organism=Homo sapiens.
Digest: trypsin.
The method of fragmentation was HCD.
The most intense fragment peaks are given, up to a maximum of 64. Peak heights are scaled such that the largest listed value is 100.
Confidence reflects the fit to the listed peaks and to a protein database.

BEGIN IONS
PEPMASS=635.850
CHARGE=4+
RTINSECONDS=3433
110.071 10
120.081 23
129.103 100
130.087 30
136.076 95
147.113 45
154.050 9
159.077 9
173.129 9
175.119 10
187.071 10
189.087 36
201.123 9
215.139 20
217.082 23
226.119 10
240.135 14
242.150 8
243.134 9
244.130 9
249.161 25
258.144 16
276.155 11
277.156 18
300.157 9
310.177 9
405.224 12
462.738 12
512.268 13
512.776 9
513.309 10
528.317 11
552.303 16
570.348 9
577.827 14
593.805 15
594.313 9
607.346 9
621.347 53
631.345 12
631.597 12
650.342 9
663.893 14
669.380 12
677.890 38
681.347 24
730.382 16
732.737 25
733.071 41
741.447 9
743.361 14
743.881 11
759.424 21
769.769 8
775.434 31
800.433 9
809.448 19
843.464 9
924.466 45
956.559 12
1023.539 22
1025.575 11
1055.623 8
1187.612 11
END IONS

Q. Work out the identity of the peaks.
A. 147.11: y1 +K; 276.16: y2 +E; 552.30: y4 +YL; 681.35: y5 +E; 809.45: y6 +K; 405.22: y6^2; 924.47: y7 +D; 462.74: y7^2; 1023.54: y8 +V; 512.27: y8^2; 593.81: y9^2 +Y; 650.34: y10^2 +L; 732.74: y18^3; 775.43: y19^3 +K; 217.08: b2 +SE; 277.16: b7^3; 1055.62: b9 +LL; 528.32: b9^2; 621.35: b11^2 +GE; 677.89: b12^2 +L; 759.42: b13^2 +Y; 129.10: y1-H2O; 130.09: y1-NH3; 258.14: y2-H2O; 669.38: b12-NH3^2; 189.09: a2; 631.35: precursor-H2O^4; 159.08: GE-CO internal; 173.13: TV-CO internal; 187.07: GE internal; 201.12: TV internal; 215.14: EL-CO internal; 242.15: QL internal; 243.13: EL internal; 244.13: DK internal; 300.16: LGE internal; 136.08: Imm-Y; 631.60: precursor-H2O^4 13C; 733.07: y18^3 13C

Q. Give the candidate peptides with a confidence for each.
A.
* SEKTVRQLLGELYVDKEYLEK - near certain, 99%

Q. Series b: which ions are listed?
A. b2, b7, b9, b11, b12 and b13.

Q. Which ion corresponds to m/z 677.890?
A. For m/z 677.890, the assignment is b12^2: the first 12 residues (SEKTVRQLLGEL), charge 2+.